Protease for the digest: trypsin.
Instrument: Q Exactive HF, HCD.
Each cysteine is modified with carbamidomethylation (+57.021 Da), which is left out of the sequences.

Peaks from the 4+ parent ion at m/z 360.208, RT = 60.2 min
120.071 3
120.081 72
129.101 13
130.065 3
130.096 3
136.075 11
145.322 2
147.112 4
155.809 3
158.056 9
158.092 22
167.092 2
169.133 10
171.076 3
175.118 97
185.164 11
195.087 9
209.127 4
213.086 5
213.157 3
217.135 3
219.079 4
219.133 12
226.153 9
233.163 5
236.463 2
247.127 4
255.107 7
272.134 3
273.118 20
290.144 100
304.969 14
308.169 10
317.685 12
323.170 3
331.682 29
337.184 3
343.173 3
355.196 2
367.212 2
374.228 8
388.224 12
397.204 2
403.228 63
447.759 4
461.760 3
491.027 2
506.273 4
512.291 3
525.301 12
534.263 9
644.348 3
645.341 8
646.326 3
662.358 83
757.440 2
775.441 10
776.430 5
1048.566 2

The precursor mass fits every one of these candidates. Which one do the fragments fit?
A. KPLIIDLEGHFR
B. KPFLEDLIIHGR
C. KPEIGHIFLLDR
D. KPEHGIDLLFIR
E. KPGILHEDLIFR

Candidate C, KPEIGHIFLLDR.

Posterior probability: 99%
Assignments: 175.118 = y1, 290.144 = y2, 403.228 = y3, 226.153 = b2, 355.196 = b3, 525.301 = b5, 662.358 = b6, 331.682 = b6^2+, 775.441 = b7, 388.224 = b7^2+, 461.760 = b8^2+, 158.092 = y1-NH3, 272.134 = y2-H2O, 273.118 = y2-NH3, 209.127 = b2-NH3, 337.184 = b3-H2O, 644.348 = b6-H2O, 323.170 = b6-NH3^2+, 757.440 = b7-H2O, 167.092 = GH-CO internal, 195.087 = GH internal, 308.169 = IGH internal, 397.204 = PEIG internal, 534.263 = PEIGH internal, 120.081 = imm F